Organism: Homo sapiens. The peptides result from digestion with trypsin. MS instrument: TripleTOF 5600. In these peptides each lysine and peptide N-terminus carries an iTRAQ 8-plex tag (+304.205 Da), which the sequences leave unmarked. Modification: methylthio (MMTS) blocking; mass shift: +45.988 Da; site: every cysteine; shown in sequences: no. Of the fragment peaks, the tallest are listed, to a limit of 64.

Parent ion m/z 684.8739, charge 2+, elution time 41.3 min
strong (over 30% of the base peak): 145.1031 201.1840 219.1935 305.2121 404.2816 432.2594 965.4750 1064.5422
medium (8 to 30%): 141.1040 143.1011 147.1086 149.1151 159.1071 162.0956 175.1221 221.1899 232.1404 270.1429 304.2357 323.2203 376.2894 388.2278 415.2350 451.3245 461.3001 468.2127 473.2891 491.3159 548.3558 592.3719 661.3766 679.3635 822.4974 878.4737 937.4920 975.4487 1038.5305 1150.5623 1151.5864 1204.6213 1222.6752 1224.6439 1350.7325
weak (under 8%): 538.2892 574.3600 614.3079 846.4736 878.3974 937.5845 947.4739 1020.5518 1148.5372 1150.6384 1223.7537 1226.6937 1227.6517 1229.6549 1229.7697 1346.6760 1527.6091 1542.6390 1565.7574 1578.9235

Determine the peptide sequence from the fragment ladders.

Precursor neutral mass is 1367.733 Da (m/z 684.8739, charge state 2+).

Series: y; read from: C-terminus; start: water plus a proton (19.018):
y1 175.1221: +156.1043 = R
y2 232.1404: +57.0183 = G
y4 432.2594: +200.1190 = possibly L/I + S, or T + V (order not shown)
y 965.4750: +533.2156 = an open gap
Subtracting the last y ion from MH+: 403.27 = V with the terminal +304.21

b series, read from the N-terminus, beginning at a proton (1.007):
b1 404.2816: +403.2743 = V with the terminal +304.21
b2 491.3159: +87.0343 = S
b3 592.3719: +101.0560 = T
b 937.4920: +345.1201 = an open gap
b 1038.5305: +101.0385 = T
From: last b ion; to: whole peptide (MH+ - H2O); difference: 312.20 = possibly R + R

Across the two ladders, b 1038.5305 to the complement of y 232.1404: 99.08 = V

These steps get as far as VST[gap 345.1201]TVGR, leaving the gaps open.

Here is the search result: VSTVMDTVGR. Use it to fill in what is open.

345.1201 = VMD (calculated 345.136)
The whole peptide comes to 1367.739 Da, against 1367.733 measured.

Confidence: 99%
Peak labels:
* 432.2594 = y(4)
* 965.4750 = y(9)
* 404.2816 = b(1)
* 305.2121 = intact tag
* 175.1221 = y(1)
* 937.4920 = b(6)
* 376.2894 = a(1)
* 592.3719 = b(3)
* 232.1404 = y(2)
* 491.3159 = b(2)
* 415.2350 = y(4)-NH3
* 1038.5305 = b(7)
* 574.3600 = b(3)-H2O
* 947.4739 = y(9)-H2O
* 1020.5518 = b(7)-H2O